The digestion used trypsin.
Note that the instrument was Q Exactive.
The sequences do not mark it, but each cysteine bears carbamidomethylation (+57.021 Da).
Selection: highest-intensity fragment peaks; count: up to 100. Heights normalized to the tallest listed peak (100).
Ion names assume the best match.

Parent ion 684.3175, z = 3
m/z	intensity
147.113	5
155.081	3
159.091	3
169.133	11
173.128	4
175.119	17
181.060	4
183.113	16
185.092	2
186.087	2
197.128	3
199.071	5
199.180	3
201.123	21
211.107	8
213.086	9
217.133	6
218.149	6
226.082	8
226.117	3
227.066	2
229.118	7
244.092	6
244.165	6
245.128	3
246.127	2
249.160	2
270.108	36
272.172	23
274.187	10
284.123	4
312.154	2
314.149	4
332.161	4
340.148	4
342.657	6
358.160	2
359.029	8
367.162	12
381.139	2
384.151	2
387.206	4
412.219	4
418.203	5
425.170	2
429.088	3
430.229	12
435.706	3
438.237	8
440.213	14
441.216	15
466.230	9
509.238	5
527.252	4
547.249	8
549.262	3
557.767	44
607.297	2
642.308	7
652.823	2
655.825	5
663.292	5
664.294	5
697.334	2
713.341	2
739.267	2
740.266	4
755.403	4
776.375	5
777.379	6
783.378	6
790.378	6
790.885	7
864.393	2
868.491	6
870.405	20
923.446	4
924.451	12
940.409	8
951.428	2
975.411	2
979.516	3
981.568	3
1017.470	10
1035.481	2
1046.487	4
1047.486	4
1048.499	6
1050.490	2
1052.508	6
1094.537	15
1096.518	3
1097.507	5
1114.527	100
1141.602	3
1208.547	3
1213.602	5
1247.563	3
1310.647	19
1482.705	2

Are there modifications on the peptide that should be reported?
The answer is no.

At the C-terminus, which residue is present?
The residue is arginine (R).

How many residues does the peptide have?
18 residues long.

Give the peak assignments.
y1 at 175.119; y3 at 418.203; y4 at 547.249; y5++ at 342.657; y6 at 783.378; y7 at 870.405; y7++ at 435.706; y8 at 1017.470; y8++ at 509.238; y9 at 1114.527; y9++ at 557.767; y10 at 1213.602; y10++ at 607.297; y11 at 1310.647; y11++ at 655.825; y12++ at 713.341; y13 at 1482.705; y14++ at 790.378; b2 at 229.118; b3 at 358.160; y9-H2O at 1096.518; y9-NH3 at 1097.507; b2-H2O at 211.107; b3-H2O at 340.148; a2 at 201.123; int. PG at 155.081; int. PV-CO at 169.133; int. DP-CO at 185.092; int. PV at 197.128; int. DP at 213.086; int. PF-CO at 217.133; int. EN-H2O at 226.082; int. EN at 244.092; int. PF at 245.128; int. PGD at 270.108; int. DPV at 312.154; int. PFS-H2O at 314.149; int. PFS at 332.161; int. PGDP at 367.162; int. NPGD at 384.151; int. VENP at 440.213; int. PGDPV at 466.230; int. PFSVHE at 697.334; y14++ isotope at 790.885

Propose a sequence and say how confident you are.
- EVENPGDPVPFSVHEQDR [confident, 99%]

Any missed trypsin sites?
No, none.